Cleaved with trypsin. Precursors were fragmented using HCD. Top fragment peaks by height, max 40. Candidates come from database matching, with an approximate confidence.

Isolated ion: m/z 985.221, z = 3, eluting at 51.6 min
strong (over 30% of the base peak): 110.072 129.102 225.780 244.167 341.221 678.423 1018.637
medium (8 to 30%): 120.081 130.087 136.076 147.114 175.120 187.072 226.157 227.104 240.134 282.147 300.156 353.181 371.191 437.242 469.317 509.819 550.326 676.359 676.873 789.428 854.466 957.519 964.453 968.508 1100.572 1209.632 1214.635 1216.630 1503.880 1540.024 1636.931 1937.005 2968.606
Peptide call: EGIAVEKPIYNHVSGLLDPPELIKPPK (0.90)
Monoisotopic mass: 2952.6324 Da
Backbone bonds with an ion: 12 of 26
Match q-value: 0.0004
Order not fixed by the main ion series: E1-G2, V5-N11, S14-L16, L17-D18, P19-I23
Peak identities:
| m/z | ion |
|---|---|
| 147.114 | y1 |
| 244.167 | y2 |
| 341.221 | y3 |
| 469.317 | y4 |
| 1018.637 | y9 |
| 509.819 | y9++ |
| 1503.880 | y14 |
| 187.072 | b2 |
| 300.156 | b3 |
| 371.191 | b4 |
| 1214.635 | b11 |
| 676.359 | b12++ |
| 854.466 | b16++ |
| 968.508 | b18++ |
| 129.102 | y1-H2O |
| 130.087 | y1-NH3 |
| 226.157 | y2-H2O |
| 282.147 | b3-H2O |
| 353.181 | b4-H2O |
| 227.104 | internal-PE |
| 437.242 | internal-PPEL |
| 550.326 | internal-PPELI |
| 678.423 | internal-PPELIK |
| 110.072 | imm H |
| 136.076 | imm Y |